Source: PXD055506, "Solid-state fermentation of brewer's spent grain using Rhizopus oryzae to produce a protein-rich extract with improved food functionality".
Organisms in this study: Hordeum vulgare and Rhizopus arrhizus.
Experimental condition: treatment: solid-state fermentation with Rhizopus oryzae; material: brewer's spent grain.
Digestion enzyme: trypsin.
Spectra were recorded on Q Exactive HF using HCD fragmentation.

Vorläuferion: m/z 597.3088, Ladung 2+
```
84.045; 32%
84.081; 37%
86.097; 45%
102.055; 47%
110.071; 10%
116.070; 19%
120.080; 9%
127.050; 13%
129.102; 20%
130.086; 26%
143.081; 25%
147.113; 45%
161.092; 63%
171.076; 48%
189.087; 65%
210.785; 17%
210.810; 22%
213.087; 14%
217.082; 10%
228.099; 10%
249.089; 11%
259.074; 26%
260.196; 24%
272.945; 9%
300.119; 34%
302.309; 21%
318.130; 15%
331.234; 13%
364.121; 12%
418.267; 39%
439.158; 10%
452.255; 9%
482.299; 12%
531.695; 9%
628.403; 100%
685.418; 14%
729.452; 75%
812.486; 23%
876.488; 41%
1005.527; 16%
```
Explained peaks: 147.113 y_1 +K, 260.196 y_2 +L, 331.234 y_3 +A, 418.267 y_4 +S, 628.403 y_6 +PL, 729.452 y_7 +T, 876.488 y_8 +M[+15.9949], 1005.527 y_9 +E, 189.087 b_2 +TS, 318.130 b_3 +E, 129.102 y_1-H2O, 130.086 y_1-NH3, 812.486 y_8-CH4SO, 171.076 b_2-H2O, 300.119 b_3-H2O, 161.092 a_2, 217.082 int(SE), 249.089 int(M[+15.9949]T), 482.299 int(PLSAL), 84.045 imm E-H2O, 84.081 imm K-NH3, 86.097 imm L/I, 102.055 imm E
Putative peptide: TSEM[+15.9949]TPLSALK (0.99)
Mods: oxidation on M4
Share of listed intensity explained: 77%
Cleavages seen: 8 of 10
Observed mass: 1192.603 Da